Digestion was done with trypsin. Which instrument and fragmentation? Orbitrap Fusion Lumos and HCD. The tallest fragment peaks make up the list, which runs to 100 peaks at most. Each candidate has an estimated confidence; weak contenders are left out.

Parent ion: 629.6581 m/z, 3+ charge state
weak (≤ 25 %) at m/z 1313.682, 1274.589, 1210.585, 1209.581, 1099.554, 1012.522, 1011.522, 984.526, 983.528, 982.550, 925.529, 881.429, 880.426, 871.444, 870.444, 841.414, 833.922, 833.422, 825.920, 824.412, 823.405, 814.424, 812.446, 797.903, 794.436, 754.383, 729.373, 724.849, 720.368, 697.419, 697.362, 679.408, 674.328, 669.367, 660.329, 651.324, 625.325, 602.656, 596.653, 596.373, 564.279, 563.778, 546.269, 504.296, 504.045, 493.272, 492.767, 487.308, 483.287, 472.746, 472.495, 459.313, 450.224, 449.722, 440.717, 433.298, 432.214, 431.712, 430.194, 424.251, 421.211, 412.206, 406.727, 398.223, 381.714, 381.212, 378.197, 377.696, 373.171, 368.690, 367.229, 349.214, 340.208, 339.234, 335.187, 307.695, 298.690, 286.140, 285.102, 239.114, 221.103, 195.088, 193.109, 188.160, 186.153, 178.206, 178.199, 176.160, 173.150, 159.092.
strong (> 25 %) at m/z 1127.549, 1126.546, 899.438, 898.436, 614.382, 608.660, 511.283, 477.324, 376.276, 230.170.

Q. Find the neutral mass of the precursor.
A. The expression (m/z − 1.00728) × 3 evaluates to 1885.952 Da.

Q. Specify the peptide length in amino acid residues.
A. Residues: 13.

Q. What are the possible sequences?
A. (tmt)-HGSWGSGLDM(ox)HTK(tmt)
Match probability: 0.99

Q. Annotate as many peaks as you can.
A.
y1 +K(tmt) 376.28
y2 +T 477.32
y3 +H 614.38
y3++ 307.70
y4++ +M(ox) 381.21
b1 +(tmt)-H 367.23
b2 +G 424.25
b3 +S 511.28
b4 +W 697.36
b5 +G 754.38
b5++ 377.70
b6 +S 841.41
b6++ 421.21
b7 +G 898.44
b7++ 449.72
b8 +L 1011.52
b9 +D 1126.55
b9++ 563.78
y2-H2O 459.31
y3-H2O 596.37
y3-H2O++ 298.69
y4-CH4SO 697.42
y4-CH4SO++ 349.21
y5-CH4SO 812.45
y6-CH4SO 925.53
y7-CH4SO 982.55
b3-H2O 493.27
b5-H2O++ 368.69
b6-H2O 823.41
b6-H2O++ 412.21
b7-H2O 880.43
b7-H2O++ 440.72
b10-CH4SO 1209.58
a1 339.23
a3 483.29
a4 669.37
a7 870.44
a8 983.53
int. HT-H2O 221.10
int. HT 239.11
int. M(ox)H 285.10
int. GLD 286.14
int. SGLD 373.17
immonium W 159.09
cleaved tag 230.17
b7++ M+1 450.22
b7 M+1 899.44
b8 M+1 1012.52